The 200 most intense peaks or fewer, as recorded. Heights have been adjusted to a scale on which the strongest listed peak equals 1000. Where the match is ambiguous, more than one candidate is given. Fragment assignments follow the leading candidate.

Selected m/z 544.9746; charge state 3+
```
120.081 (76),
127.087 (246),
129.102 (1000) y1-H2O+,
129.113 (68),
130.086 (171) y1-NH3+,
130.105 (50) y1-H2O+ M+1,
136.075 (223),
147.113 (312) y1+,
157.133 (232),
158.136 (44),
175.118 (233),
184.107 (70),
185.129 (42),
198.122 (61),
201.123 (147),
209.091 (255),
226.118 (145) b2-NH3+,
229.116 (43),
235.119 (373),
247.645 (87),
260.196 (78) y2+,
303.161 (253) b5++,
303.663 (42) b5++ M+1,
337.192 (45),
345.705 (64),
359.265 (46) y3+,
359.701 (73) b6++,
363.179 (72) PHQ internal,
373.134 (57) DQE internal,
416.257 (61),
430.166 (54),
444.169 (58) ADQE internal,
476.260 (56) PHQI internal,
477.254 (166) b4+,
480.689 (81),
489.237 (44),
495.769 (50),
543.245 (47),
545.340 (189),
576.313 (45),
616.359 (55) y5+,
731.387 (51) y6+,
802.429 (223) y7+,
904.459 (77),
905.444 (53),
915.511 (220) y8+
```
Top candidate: NKPHQILADQEVIK (confidence 99%)
Mods: none | Formula: C72H121N21O22 | Monoisotopic mass: 1631.8995 Da | Bonds covered: 9 of 13 | Neutral mass: 1631.902 Da | Residues the ladder does not order: N1-H4, Q10-E11

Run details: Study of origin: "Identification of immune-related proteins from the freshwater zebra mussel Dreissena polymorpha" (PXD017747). The sample was sourced from Dreissena polymorpha. Digest: trypsin. Recorded on Q Exactive HF.